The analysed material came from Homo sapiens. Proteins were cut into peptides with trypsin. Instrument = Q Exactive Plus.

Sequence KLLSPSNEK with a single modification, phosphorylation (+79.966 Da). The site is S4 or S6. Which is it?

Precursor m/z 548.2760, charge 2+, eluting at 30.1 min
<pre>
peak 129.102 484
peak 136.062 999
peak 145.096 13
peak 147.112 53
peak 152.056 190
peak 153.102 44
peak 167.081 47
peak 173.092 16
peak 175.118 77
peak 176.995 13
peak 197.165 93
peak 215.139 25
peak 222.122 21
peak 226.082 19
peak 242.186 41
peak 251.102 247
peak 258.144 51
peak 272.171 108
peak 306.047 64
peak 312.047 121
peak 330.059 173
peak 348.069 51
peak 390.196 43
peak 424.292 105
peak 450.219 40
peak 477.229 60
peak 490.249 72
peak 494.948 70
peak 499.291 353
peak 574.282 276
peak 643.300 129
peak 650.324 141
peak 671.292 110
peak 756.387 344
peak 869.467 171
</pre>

It sits on S4: KLLS[Phospho]PSNEK. y4 at 477.229 and y5 at 574.282 can be matched with the modification on S4, but not with it on S6.

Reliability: 0.99
Peak labels: [(129.102, "y1-H2O"), (147.112, "y1"), (242.186, "b2"), (258.144, "y2-H2O"), (390.196, "y3"), (424.292, "b4-H3PO4"), (477.229, "y4"), (499.291, "p-H3PO4++"), (574.282, "y5"), (643.300, "y6-H3PO4"), (756.387, "y7-H3PO4"), (869.467, "y8-H3PO4")]